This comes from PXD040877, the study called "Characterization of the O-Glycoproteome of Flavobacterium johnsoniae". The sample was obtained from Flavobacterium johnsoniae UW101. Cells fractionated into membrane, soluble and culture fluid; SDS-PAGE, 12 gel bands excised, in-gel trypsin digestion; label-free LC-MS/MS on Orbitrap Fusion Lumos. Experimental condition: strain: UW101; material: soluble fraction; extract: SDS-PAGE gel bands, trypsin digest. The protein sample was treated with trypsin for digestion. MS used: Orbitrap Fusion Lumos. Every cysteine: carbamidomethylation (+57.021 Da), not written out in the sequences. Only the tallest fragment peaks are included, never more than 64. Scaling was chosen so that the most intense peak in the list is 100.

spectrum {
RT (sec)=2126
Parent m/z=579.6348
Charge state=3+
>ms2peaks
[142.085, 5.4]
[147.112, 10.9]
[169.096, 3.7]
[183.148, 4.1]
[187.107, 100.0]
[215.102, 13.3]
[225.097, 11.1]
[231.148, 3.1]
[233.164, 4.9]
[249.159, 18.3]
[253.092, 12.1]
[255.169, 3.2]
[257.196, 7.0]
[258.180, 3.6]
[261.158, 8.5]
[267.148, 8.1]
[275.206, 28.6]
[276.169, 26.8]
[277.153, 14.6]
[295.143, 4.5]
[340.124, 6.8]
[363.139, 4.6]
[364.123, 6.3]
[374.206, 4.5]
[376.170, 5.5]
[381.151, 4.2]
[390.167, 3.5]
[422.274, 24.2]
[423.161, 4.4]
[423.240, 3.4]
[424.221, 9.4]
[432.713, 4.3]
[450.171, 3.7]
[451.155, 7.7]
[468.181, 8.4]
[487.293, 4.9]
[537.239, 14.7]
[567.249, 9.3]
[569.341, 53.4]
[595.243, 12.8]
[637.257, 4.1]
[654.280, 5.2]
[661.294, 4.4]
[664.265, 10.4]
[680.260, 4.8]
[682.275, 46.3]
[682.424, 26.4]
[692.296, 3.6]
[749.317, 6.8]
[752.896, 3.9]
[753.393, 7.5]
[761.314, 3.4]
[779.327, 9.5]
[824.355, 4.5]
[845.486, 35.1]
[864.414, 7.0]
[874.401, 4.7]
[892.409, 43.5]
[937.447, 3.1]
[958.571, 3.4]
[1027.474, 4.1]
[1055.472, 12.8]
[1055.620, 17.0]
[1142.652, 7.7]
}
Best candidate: DVQDHSPIYIFFKK
Probability: 0.99
Other contenders: nothing close
PTMs: none
Formula: C83H121N19O22
Monoisotopic mass: 1735.8934 Da
Precursor mass error: -6.2 ppm
Matched intensity: 86%
Bond coverage: 10 of 13
Protein match: Hypothetical lipoprotein (Fjoh_3496, A5FE54)
Protein positions: 33-46
Measured neutral mass: 1735.883 Da
Assigned peaks: 147.112 = y(1), 187.107 = a(2), 215.102 = b(2), 225.097 = int. HS, 233.164 = int. IF-CO, 249.159 = int. IY-CO, 253.092 = int. DH, 257.196 = y(2)-H2O, 258.180 = y(2)-NH3, 261.158 = int. IF, 267.148 = int. FF-CO, 275.206 = y(2), 276.169 = int. FK, 277.153 = int. IY, 295.143 = int. FF, 340.124 = int. DHS, 374.206 = int. PIY, 381.151 = int. QDH, 390.167 = b(7)++, 422.274 = y(3), 424.221 = int. YIF, 468.181 = int. QDHS, 567.249 = a(5), 569.341 = y(4), 595.243 = b(5), 654.280 = a(6), 664.265 = b(6)-H2O, 682.275 = b(6), 682.424 = y(5), 752.896 = y(12)-H2O++, 753.393 = y(12)-NH3++, 761.314 = b(7)-H2O, 779.327 = b(7), 845.486 = y(6), 864.414 = a(8), 874.401 = b(8)-H2O, 892.409 = b(8), 958.571 = y(7), 1027.474 = a(9), 1055.472 = b(9), 1055.620 = y(8), 1142.652 = y(9)